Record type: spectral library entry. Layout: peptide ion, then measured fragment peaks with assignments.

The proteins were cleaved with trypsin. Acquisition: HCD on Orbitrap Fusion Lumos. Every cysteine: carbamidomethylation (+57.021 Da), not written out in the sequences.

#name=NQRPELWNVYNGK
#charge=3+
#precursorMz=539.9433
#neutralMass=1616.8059
136.075  127 [immonium Y]
159.091  999 [immonium W]
186.123  106 [y2-18]
187.085  172
187.143  110
203.790  100
204.133  168 [y2]
240.761  101
254.160  121 [int. RP]
254.983  108
282.289  111
318.176  302 [y3]
342.688  211
373.054  100
423.690  177
455.655  130
481.238  518 [y4]
503.258  132
580.305  333 [y5]
625.302  553 [b5]
677.322  177 [y6-17]
688.362  158 [y11(2+)]
694.348  776 [y6]
721.363  134 [b6-17]
738.385  908 [b6]
863.399  167 [y7-17]
1175.875  127
1612.679  132
How sure: 0.99

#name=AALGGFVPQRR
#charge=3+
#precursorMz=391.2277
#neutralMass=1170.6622
115.086  94 [a2]
120.080  74 [immonium F]
149.023  999
167.033  158
175.118  102 [y1]
178.211  95
228.133  24 [int. LGG]
251.045  25
262.117  59 [int. GGF]
270.155  30 [y4-17(2+)]
272.171  23
278.668  66 [y4(2+)]
333.190  19
347.207  40
382.219  36 [int. PQR]
430.247  55 [y7(2+)]
458.758  361 [y8(2+)]
499.296  19
515.299  234 [y9(2+)]
539.303  167 [y4-17]
550.819  36 [y10(2+)]
556.329  66 [y4]
638.373  39 [y5-17]
659.409  27
664.333  22
899.483  27 [y8-17]
970.829  18
1010.490  20
How sure: 0.99